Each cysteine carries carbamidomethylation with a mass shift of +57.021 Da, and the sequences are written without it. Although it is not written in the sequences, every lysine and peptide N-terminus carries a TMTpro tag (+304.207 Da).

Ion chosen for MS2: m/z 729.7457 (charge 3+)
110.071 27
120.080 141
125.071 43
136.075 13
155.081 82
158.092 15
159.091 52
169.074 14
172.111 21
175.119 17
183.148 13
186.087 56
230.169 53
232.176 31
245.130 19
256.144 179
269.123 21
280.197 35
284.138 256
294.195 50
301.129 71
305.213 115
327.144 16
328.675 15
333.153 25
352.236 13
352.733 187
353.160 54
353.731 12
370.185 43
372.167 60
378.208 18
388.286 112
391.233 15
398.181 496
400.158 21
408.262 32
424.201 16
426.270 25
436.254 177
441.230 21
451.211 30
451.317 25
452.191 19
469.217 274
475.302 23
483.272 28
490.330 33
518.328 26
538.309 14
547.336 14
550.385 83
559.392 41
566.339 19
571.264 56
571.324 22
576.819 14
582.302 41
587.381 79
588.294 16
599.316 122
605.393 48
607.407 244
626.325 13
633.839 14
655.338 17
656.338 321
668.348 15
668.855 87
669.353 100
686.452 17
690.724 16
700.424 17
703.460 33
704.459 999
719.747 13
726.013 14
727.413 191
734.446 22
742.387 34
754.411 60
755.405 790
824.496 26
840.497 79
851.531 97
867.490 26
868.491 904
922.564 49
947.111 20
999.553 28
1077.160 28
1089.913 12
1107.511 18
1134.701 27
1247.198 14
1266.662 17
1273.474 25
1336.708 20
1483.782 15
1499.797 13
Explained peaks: y2 550.385, y3 607.407, y4 704.459, y4^2 352.733, y5 851.531, y5^2 426.270, y6 922.564, b1 436.254, b2 599.316, b3 656.338, b4 755.405, b5 868.491, b9 1336.708, b10 1483.782, y4-H2O 686.452, a1 408.262, a2 571.324, a4 727.413, a5 840.497, PG internal 155.081, NA-CO internal 158.092, NA internal 186.087, FP internal 245.130, PW-CO internal 256.144, PW internal 284.138, WN internal 301.129, NAF internal 333.153, WNA internal 372.167, PWN internal 398.181, PWNA internal 469.217, GK internal 490.330, PGK internal 587.381, FPGK internal 734.446, immonium F 120.080, immonium Y 136.075, immonium W 159.091, intact tag 305.213
Proposed peptide: MYGVLPWNAFPGKV
How sure: near certain
Elemental formula: C93[13C]14H161N19[15N]4O23S
Monoisotopic mass: 2186.2207 Da
Error: -2.5 ppm
Bonds covered: 10 of 13
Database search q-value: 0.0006
Source protein: Myelin proteolipid protein (PLP1, P60201)
Location: 206-219
Taxon: Homo sapiens
Precursor neutral mass: 2186.215 Da
Cleavage: one end was not made by the enzyme

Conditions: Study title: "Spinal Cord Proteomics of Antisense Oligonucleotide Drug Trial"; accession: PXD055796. The sample was taken from Homo sapiens. Sample conditions: run type: fraction series; material: spinal cord tissue; extract: high-pH reversed-phase peptide fraction; fraction: 55. Proteolytic enzyme: trypsin. MS instrument: Orbitrap Astral | fragmentation: HCD.